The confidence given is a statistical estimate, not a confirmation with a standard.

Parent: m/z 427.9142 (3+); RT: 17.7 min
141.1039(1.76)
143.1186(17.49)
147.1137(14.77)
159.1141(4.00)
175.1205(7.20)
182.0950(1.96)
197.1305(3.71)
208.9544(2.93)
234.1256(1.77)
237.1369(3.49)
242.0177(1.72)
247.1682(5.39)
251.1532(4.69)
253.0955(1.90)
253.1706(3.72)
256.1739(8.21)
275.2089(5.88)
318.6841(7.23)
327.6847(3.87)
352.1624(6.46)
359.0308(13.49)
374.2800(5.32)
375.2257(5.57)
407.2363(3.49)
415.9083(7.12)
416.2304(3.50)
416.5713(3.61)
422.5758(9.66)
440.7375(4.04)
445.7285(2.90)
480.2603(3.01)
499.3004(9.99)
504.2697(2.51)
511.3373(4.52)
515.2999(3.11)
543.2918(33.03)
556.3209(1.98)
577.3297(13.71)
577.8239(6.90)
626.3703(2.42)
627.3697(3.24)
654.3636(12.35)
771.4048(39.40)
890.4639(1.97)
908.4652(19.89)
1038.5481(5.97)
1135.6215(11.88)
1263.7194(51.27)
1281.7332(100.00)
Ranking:
#1 (cam)-LRSEIDHVKK (confidence 80%)
Ions assigned: 1281.7332 [p], 771.4048 [b6], 543.2918 [b4], 908.4652 [b7], 143.1186 [a1], 147.1137 [y1], 1135.6215 [b9], 256.1739 [y4^2], 352.1624 [internal DHV], 275.2089 [y2], 374.2800 [y3], 511.3373 [y4], 515.2999 [a4], 480.2603 [internal DHVK], 445.7285 [b7-H2O^2], 504.2697 [b8^2], 626.3703 [y5], 556.3209 [y9^2], 890.4639 [b7-H2O]

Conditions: The sample analysed here came from Homo sapiens. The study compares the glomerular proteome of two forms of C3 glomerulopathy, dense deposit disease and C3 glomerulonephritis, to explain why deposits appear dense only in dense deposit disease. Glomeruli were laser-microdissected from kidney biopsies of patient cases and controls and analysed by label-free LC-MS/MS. Recorded for this sample: material: laser-microdissected glomeruli (FFPE kidney biopsy); clinical group: C3 glomerulonephritis. Digestion of the proteins employed trypsin.